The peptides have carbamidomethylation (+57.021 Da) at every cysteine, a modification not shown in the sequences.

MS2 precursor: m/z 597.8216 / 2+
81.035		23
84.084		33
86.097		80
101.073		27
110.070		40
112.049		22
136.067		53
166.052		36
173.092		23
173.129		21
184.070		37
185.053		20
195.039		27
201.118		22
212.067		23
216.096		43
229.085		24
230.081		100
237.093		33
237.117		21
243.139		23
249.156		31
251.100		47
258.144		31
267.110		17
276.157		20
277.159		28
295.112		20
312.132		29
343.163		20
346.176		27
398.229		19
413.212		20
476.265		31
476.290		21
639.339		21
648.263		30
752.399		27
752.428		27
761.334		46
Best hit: NNTILYSIEK 90%
Mods: none
Molecular formula: C53H87N13O18
Share of listed intensity explained: 21%
Bonds covered: 4 of 9
Organism: Bacillus subtilis
Observed mass: 1193.629 Da
Identified fragments: 86.097 immonium L/I, 212.067 b2-NH3, 258.144 y2-H2O, 276.157 y2, 312.132 b3-H2O, 476.265 y4, 639.339 y5, 752.428 y6

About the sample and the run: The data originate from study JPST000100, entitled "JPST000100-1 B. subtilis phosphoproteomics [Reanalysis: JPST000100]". The origin of the sample is Bacillus subtilis. Digestion: trypsin. Analysis was carried out on TripleTOF 5600.